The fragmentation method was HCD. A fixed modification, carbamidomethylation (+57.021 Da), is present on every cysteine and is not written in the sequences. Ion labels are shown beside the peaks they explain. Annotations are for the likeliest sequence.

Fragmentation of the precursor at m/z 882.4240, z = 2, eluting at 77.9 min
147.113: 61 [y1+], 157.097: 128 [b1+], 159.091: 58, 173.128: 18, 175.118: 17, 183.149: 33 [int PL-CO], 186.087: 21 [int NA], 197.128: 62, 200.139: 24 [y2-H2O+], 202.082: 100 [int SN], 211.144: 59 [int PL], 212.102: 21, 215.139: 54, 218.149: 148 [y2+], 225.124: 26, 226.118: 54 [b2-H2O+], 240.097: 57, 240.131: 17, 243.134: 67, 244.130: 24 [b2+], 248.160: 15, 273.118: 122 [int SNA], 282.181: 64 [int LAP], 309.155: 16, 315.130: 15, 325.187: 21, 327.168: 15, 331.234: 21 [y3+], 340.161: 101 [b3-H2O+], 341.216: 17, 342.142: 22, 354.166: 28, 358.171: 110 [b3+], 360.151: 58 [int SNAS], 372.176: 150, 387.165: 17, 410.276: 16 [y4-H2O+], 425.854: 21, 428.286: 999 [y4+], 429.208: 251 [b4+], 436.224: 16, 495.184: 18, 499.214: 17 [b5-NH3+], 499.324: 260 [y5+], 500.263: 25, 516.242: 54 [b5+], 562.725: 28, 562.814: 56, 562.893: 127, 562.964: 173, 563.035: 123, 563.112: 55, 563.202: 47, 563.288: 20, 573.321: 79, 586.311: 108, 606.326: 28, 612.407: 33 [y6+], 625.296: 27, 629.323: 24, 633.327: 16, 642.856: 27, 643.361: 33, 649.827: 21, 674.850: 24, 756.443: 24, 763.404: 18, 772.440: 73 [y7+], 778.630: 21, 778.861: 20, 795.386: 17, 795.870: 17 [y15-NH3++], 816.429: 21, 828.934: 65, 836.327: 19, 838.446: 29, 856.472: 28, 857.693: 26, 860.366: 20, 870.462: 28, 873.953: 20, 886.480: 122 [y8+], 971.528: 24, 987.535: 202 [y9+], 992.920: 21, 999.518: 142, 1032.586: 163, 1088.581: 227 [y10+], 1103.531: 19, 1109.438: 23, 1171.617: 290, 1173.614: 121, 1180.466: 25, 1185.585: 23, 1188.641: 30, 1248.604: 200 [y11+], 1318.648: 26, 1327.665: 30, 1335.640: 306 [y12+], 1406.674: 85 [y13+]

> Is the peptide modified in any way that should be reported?
Yes, the peptide is modified: carbamylation on the N-terminus.

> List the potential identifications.
[Carbamyl]-ISNASCTTNCLAPLAK 0.99